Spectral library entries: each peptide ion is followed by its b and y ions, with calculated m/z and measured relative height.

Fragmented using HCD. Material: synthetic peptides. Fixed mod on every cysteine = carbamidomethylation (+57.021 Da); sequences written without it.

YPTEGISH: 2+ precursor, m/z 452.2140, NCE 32
156.077 / 73 (y1+)
243.109 / 84 (y2+)
261.123 / 12 (b2+)
362.171 / 7 (b3+)
370.682 / 100 (y7++)
413.214 / 29 (y4+)
542.257 / 39 (y5+)
643.305 / 82 (y6+)
740.357 / 33 (y7+)

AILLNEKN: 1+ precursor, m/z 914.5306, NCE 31
185.128 / 37 (b2+)
261.156 / 43 (y2+)
298.213 / 100 (b3+)
390.198 / 18 (y3+)
411.297 / 16 (b4+)
504.241 / 39 (y4+)
525.340 / 14 (b5+)
617.325 / 22 (y5+)
654.382 / 20 (b6+)
730.409 / 16 (y6+)

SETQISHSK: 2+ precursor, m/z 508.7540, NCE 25
147.113 / 9 (y1+)
217.082 / 72 (b2+)
234.145 / 16 (y2+)
318.130 / 16 (b3+)
350.193 / 2 (y6++)
371.204 / 11 (y3+)
400.717 / 94 (y7++)
446.188 / 13 (b4+)
458.236 / 51 (y4+)
465.238 / 11 (y8++)
559.272 / 9 (b5+)
571.320 / 50 (y5+)
646.304 / 2 (b6+)
699.378 / 33 (y6+)
783.363 / 9 (b7+)
800.426 / 100 (y7+)
870.395 / 7 (b8+)
929.469 / 1 (y8+)

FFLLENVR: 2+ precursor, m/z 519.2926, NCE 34
175.119 / 6 (y1+)
274.187 / 2 (y2+)
295.144 / 35 (b2+)
388.230 / 10 (y3+)
408.228 / 5 (b3+)
517.273 / 27 (y4+)
630.357 / 60 (y5+)
743.441 / 100 (y6+)
890.509 / 15 (y7+)

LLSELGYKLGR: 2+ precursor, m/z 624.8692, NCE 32
175.119 / 23 (y1+)
227.175 / 45 (b2+)
232.140 / 11 (y2+)
314.207 / 12 (b3+)
345.224 / 13 (y3+)
347.206 / 2 (y6++)
403.748 / 17 (y7++)
443.250 / 12 (b4+)
468.269 / 11 (y8++)
473.319 / 14 (y4+)
511.785 / 75 (y9++)
568.327 / 40 (y10++)
636.383 / 15 (y5+)
693.404 / 79 (y6+)
776.419 / 3 (b7+)
806.488 / 42 (y7+)
935.531 / 24 (y8+)
1022.563 / 100 (y9+)
1135.647 / 6 (y10+)

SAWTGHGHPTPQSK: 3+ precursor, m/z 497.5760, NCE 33
147.113 / 11 (y1+)
159.076 / 45 (b2+)
230.132 / 6 (y4++)
234.145 / 24 (y2+)
329.182 / 26 (y6++)
345.156 / 9 (b3+)
362.203 / 3 (y3+)
397.711 / 2 (y7++)
417.686 / 2 (b8++)
426.222 / 4 (y8++)
446.203 / 3 (b4+)
459.256 / 88 (y4+)
494.752 / 24 (y9++)
516.736 / 1 (b10++)
523.262 / 44 (y10++)
560.304 / 11 (y5+)
573.786 / 100 (y11++)
629.292 / 1 (b12++)
657.357 / 63 (y6+)
666.826 / 65 (y12++)
697.305 / 2 (b7+)
702.344 / 6 (y13++)
794.416 / 8 (y7+)
834.364 / 5 (b8+)
851.437 / 17 (y8+)
988.496 / 2 (y9+)
1045.517 / 5 (y10+)
1146.565 / 2 (y11+)

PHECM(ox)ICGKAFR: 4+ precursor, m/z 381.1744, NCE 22
175.119 / 2 (y1+)
197.116 / 2 (y3++)
235.119 / 28 (b2+)
262.600 / 12 (b4++)
284.490 / 2 (y7+++)
289.674 / 8 (y5++)
322.187 / 6 (y2+)
336.117 / 12 (b5++)
364.162 / 6 (b3+)
369.689 / 100 (y6++)
386.845 / 12 (y9+++)
393.224 / 16 (y3+)
426.231 / 74 (y7++)
429.860 / 4 (y10+++)
475.546 / 8 (y11+++)
499.749 / 28 (y8++)
524.192 / 16 (b4+)
578.341 / 10 (y5+)
579.764 / 4 (y9++)
671.228 / 8 (b5+)
738.372 / 4 (y6+)